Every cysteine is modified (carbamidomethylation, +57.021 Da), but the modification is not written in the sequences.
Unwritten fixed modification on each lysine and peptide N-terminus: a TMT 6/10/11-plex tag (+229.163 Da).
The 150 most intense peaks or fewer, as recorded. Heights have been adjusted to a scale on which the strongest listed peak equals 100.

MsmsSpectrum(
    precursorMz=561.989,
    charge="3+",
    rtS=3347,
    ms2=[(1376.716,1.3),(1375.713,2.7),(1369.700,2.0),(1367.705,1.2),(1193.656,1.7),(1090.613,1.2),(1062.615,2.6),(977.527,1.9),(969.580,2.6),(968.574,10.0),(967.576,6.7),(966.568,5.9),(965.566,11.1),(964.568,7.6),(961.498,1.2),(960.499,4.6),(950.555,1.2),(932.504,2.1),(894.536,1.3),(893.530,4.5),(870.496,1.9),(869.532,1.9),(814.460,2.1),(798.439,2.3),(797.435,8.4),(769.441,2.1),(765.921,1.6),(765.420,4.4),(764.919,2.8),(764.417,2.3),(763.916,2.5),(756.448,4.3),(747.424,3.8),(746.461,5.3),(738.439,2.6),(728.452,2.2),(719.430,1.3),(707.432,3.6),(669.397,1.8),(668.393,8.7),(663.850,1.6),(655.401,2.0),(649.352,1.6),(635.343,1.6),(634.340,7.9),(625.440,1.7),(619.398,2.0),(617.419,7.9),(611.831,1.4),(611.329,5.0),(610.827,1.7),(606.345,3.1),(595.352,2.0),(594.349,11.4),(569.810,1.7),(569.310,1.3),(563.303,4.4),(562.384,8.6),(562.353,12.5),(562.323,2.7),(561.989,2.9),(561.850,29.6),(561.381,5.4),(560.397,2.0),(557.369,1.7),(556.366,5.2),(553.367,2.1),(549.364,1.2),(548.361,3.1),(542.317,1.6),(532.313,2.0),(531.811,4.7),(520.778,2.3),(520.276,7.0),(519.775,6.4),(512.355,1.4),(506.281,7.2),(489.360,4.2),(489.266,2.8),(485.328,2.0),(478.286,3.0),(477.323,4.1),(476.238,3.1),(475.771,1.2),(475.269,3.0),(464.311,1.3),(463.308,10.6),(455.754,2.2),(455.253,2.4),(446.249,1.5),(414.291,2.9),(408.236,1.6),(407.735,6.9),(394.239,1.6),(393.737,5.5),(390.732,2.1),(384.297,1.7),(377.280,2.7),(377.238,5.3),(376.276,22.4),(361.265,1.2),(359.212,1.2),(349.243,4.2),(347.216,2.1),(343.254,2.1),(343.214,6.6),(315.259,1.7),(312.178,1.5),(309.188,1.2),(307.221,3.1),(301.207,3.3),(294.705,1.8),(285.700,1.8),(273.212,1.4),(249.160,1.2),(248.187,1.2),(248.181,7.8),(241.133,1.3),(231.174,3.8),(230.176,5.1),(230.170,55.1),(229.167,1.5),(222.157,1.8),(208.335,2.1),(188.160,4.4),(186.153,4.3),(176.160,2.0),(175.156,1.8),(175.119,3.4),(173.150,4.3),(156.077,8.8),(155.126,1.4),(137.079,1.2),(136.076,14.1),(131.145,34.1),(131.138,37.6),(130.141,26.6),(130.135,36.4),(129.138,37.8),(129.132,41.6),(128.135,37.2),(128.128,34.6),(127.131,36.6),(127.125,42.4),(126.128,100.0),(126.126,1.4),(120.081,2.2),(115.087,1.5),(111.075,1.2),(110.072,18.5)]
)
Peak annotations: y1 at 376.276; y2 at 463.308; y3 at 594.349; y4 at 707.432; y5 at 870.496; b1 at 301.207; b2 at 414.291; b3^2+ at 285.700; b4^2+ at 343.214; b5 at 814.460; b5^2+ at 407.735; b6 at 977.527; b6^2+ at 489.266; b7 at 1090.613; b8^2+ at 611.329; b3-NH3 at 553.367; b4-NH3 at 668.393; b5-NH3 at 797.435; b6-NH3 at 960.499; a1 at 273.212; a7 at 1062.615; precursor^3+ at 561.989; Imm-Y at 136.076; cleaved tag at 230.170; reporter ion at 126.126; reporter ion at 126.128; reporter ion at 127.125; reporter ion at 127.131; reporter ion at 128.128; reporter ion at 128.135; reporter ion at 129.132; reporter ion at 129.138; reporter ion at 130.135; reporter ion at 130.141; reporter ion at 131.138; reporter ion at 131.145; Imm-Y isotope at 137.079; cleaved tag isotope at 231.174; y1 isotope at 377.280; b5^2+ isotope at 408.236; y2 isotope at 464.311; precursor^3+ isotope at 562.323; y3 isotope at 595.352; b8^2+ isotope at 611.831; b4-NH3 isotope at 669.397; b5-NH3 isotope at 798.439; b6-NH3 isotope at 961.498
First choice: ALRDEYIMSK, 0.99
Mods: only the fixed ones
Elemental formula: C69[13C]8H128N16[15N]2O21S
Monoisotopic mass: 1682.9431 Da
Share of listed intensity explained: 64%
Bonds covered: 9 of 9
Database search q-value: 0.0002
Source protein: Serine/threonine-protein kinase Chk2 (CHEK2, O96017)
Protein's organism: Homo sapiens
Observed mass: 1682.945 Da

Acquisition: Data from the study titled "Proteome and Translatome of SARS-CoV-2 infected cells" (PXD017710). The sample analysed here came from Homo sapiens. Conditions of this sample: run type: fraction series; material: cells; fraction: 5. Digest: trypsin. Instrument: Q Exactive HF; fragmentation: HCD.